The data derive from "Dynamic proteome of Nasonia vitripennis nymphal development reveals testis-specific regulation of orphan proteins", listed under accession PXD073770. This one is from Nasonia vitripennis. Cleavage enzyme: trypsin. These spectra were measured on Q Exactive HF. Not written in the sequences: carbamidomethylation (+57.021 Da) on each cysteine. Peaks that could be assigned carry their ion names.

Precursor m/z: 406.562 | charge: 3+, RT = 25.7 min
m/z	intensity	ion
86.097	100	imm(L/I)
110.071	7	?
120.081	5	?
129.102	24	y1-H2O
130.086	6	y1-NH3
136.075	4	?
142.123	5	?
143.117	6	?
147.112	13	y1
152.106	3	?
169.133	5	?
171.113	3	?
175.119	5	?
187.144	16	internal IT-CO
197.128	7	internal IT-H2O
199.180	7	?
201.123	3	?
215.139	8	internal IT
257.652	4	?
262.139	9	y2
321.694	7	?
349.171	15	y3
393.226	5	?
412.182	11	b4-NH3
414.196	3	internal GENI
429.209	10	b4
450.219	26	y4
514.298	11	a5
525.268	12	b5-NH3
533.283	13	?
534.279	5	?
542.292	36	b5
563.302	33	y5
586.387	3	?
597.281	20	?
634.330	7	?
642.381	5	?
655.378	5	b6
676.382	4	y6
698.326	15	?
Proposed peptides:
- KGENIIITSDK 99%
Elemental formula: C52H92N14O19; Calculated monoisotopic mass: 1216.6663 Da; Share of listed intensity explained: 72%; Neutral mass: 1216.664 Da; Order not fixed by the main ion series: K1-N4